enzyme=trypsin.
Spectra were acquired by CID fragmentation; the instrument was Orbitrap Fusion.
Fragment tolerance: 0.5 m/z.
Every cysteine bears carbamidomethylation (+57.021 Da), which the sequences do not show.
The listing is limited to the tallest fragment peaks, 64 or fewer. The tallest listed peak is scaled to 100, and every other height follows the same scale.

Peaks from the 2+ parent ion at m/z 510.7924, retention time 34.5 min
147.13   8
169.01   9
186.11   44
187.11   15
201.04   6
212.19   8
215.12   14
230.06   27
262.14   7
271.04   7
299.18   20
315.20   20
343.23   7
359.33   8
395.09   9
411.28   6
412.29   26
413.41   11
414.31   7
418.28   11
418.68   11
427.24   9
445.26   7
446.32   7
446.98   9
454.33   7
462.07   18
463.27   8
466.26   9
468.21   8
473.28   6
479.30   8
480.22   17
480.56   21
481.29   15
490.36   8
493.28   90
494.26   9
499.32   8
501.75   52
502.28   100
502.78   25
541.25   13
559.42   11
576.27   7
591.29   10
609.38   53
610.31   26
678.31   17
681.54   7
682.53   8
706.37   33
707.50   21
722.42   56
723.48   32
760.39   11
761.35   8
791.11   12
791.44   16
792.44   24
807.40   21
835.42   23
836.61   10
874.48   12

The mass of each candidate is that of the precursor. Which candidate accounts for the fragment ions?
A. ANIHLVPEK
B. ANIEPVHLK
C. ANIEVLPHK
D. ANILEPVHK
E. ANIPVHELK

D, which is ANILEPVHK.

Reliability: secure, 99%
What each peak is: 147.13 [y1], 169.01 [b2-NH3], 186.11 [b2], 299.18 [b3], 412.29 [b4], 418.28 [y7^2], 480.22 [y4], 502.28 [parent-H2O^2], 541.25 [b5], 609.38 [y5], 610.31 [y5+i], 722.42 [y6], 723.48 [y6+i], 835.42 [y7], 836.61 [y7+i], 874.48 [b8]